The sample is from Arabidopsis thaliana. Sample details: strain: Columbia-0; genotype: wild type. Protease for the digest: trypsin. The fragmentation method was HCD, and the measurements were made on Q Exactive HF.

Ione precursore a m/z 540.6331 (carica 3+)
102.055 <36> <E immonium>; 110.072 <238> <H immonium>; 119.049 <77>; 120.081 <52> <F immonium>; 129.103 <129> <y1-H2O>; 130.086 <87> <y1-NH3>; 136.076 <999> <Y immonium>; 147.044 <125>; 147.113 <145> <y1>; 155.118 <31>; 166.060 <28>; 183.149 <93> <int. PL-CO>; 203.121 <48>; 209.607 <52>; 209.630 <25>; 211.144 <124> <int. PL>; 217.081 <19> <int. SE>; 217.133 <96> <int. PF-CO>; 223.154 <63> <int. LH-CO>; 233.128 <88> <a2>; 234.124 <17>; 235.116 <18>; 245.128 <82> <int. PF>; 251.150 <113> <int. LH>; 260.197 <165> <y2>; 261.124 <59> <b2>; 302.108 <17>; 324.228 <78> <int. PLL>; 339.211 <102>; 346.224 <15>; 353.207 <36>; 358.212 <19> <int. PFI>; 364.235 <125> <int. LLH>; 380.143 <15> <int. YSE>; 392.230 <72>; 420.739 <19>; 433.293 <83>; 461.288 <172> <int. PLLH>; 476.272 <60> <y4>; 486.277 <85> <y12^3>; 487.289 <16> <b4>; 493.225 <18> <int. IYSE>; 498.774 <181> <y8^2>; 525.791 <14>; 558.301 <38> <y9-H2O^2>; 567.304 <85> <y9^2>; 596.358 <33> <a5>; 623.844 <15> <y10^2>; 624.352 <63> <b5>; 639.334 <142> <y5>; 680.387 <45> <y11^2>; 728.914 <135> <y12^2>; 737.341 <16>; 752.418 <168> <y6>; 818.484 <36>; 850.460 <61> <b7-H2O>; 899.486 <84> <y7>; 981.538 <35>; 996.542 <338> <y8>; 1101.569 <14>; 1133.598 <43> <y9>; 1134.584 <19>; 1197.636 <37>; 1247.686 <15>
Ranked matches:
- YPLLHPFIYSELK, 0.99
Calculated monoisotopic mass: 1618.8759 Da
Bond coverage: 11 of 12
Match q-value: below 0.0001
Measured neutral mass: 1618.877 Da